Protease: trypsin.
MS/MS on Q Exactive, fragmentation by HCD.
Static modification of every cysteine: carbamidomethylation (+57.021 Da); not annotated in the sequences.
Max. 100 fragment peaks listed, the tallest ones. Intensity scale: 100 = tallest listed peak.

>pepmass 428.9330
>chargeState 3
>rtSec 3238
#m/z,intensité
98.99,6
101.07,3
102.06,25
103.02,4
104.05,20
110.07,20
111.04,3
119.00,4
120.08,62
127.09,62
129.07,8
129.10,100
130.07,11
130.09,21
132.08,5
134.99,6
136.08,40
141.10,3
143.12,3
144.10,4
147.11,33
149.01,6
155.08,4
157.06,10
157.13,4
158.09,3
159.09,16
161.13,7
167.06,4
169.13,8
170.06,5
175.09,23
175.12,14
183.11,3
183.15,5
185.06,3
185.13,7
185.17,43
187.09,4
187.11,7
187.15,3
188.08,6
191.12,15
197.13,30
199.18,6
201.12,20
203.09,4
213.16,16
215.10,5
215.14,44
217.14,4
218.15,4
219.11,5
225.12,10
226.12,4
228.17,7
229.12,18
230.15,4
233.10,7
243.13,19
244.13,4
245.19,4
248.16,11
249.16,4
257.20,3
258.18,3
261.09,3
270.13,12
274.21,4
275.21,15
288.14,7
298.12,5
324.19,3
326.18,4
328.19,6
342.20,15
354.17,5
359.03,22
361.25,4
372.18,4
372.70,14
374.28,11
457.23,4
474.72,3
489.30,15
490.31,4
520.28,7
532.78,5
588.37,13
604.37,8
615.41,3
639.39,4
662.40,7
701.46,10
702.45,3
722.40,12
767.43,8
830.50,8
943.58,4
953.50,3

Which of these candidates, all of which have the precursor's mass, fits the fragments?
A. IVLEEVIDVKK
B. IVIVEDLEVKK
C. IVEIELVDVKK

Final answer: C, IVEIELVDVKK.

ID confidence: 99%
Peak annotations:
mz,ion
129.10,y1-H2O
185.17,a2
147.11,y1
102.06,imm E
130.09,y1-NH3
213.16,b2
275.21,y2
489.30,y4
342.20,b3
588.37,y5
374.28,y3
701.46,y6
830.50,y7
943.58,y8
258.18,y2-NH3
257.20,y2-H2O
324.19,b3-H2O